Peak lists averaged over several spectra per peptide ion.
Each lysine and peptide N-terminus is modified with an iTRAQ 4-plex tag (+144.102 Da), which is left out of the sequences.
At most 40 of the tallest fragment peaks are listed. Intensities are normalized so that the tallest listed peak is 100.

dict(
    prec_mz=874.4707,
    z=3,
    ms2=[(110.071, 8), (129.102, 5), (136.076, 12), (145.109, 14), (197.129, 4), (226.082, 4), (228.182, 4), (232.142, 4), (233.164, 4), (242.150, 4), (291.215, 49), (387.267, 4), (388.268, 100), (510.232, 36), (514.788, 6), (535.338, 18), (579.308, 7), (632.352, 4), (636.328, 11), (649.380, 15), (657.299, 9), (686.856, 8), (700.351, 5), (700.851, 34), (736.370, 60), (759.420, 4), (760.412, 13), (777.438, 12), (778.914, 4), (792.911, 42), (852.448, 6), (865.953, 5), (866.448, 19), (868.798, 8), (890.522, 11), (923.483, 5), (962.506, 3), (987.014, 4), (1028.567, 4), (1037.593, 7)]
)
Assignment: SYDFVKENEALFLQNFPK (secure)
Formula: C115[13C]9H185N26[15N]3O33 | Calculated monoisotopic mass: 2620.3903 Da | Order not shown by the fragments: Y2-D3, V5-K6
Assignments: y2+ = 388.268 | b10++ = 736.370 | y1+ = 291.215 | b11++ = 792.911 | b3+ = 510.232 | b9++ = 700.851 | b12++ = 866.448 | y3+ = 535.338 | y4+ = 649.380 | intact tag = 145.109 | y5-NH3+ = 760.412 | y5+ = 777.438 | Y immonium = 136.076 | b8++ = 636.328 | y6+ = 890.522 | b4+ = 657.299 | precursor-NH3+++ = 868.798 | y7+ = 1037.593 | b7++ = 579.308 | b6++ = 514.788 | b1+ = 232.142 | b14++ = 987.014 | y4-NH3+ = 632.352 | internal-LQ = 242.150 | b6+ = 1028.567

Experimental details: The sample was obtained from Plasmodium falciparum. Fragmented using HCD.